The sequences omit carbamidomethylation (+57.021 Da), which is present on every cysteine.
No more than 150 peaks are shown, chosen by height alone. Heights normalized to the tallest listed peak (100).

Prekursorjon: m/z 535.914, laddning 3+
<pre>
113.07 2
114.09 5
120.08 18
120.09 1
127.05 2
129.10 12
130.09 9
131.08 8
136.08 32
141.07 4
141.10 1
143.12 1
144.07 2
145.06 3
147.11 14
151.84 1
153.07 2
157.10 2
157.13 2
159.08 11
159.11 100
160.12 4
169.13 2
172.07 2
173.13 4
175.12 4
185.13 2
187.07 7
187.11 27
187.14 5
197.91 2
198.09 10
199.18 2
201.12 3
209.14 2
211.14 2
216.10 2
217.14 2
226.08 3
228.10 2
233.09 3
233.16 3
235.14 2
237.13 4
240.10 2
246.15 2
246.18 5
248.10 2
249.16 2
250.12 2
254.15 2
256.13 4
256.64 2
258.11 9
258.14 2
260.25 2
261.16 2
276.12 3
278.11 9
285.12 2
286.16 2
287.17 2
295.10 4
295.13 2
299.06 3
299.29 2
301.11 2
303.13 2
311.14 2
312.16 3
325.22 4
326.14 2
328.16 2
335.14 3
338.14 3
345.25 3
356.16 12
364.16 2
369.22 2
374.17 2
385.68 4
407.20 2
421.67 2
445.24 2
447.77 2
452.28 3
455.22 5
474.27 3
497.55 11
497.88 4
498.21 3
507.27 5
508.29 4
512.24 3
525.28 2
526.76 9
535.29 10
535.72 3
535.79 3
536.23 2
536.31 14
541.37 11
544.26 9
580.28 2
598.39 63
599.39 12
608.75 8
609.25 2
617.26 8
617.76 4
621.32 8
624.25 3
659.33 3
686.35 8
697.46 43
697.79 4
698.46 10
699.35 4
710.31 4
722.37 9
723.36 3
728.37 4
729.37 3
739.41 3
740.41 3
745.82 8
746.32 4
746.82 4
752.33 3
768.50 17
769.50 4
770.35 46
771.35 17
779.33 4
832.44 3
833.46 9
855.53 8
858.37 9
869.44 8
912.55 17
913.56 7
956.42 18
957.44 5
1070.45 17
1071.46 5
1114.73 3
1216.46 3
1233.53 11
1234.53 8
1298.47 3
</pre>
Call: SVSVYNGEPEHMEK
Confidence: very high
Calculated monoisotopic mass: 1604.7141 Da; Protein: Delta(14)-sterol reductase LBR (Lbr, Q3U9G9); Species: Mus musculus
Matched peaks:
129.10,y1-H2O
130.09,y1-NH3
136.08,immonium Y
147.11,y1
159.11,a2
160.12,a2 iso1
187.11,b2
256.13,b3-H2O
258.14,y2-H2O
301.11,int. NGE
335.14,int. YNG
364.16,int. PEH
385.68,y6++
407.20,y3
544.26,y4
608.75,y10-NH3++
617.26,y10++
617.76,y10++ iso1
624.25,int. PEHME
710.31,y12++
752.33,y6-H2O
770.35,y6
771.35,y6 iso1
956.42,y8
1070.45,y9
1071.46,y9 iso1
1233.53,y10
1234.53,y10 iso1

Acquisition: The sample was sourced from Mus musculus. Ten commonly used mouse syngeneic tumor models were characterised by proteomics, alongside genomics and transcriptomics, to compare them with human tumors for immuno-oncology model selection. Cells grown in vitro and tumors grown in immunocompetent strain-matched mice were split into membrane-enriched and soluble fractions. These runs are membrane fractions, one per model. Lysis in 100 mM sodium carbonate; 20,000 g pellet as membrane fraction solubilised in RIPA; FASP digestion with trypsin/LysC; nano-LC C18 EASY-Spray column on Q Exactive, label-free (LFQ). The sample: strain: EMT6; tumor type: breast cancer; extract: membrane-enriched fraction. The proteins had been digested by trypsin. The instrument was Q Exactive, and the fragmentation method was HCD.